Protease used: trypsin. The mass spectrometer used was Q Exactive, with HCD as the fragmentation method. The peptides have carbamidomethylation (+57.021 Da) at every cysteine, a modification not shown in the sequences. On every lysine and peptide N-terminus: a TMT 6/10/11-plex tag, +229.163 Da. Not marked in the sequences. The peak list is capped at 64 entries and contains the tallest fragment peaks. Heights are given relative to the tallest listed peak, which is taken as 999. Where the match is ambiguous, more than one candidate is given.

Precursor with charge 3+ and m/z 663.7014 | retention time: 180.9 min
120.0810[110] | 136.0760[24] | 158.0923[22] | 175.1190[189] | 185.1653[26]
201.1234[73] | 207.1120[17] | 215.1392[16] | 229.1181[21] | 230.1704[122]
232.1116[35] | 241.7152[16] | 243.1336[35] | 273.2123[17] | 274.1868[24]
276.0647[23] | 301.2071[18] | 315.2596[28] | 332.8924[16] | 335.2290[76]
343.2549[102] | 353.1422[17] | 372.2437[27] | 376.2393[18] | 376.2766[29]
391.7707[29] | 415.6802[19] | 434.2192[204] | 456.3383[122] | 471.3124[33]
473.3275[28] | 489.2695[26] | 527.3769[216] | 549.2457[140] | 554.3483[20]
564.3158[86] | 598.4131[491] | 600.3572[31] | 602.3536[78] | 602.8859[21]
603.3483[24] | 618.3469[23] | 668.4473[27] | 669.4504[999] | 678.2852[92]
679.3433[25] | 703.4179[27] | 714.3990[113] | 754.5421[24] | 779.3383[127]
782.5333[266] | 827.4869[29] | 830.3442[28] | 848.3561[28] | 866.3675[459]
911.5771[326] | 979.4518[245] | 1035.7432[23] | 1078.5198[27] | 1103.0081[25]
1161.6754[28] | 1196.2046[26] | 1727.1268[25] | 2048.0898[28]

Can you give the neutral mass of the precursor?
Using (m/z − 1.00728) × 3, the mass is 1988.082 Da.

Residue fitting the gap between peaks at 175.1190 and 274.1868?
Taking the difference yields 99.0678, in agreement with valine (V), residue mass 99.0684.

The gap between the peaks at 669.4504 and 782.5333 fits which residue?
Peak-to-peak difference 113.0829; matches leucine or isoleucine (L/I), residue mass 113.0841.

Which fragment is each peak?
y1-NH3	158.0923
y1	175.1190
int. LS	201.1234
int. IE-CO	215.1392
int. EV	229.1181
intact tag	230.1704
int. IE	243.1336
y2	274.1868
int. DC	276.0647
a1	315.2596
b1	343.2549
y3	434.2192
b2	456.3383
b3	527.3769
y4	549.2457
b4	598.4131
b5	669.4504
y5	678.2852
a6	754.5421
y6	779.3383
b6	782.5333
y7-H2O	848.3561
y7	866.3675
b7	911.5771
y8	979.4518
y9	1078.5198

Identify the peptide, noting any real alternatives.
ILAAAIEVLSTEDCVR (near certain)

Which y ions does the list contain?
y1, y2, y3, y4, y5, y6, y7, y8 and y9.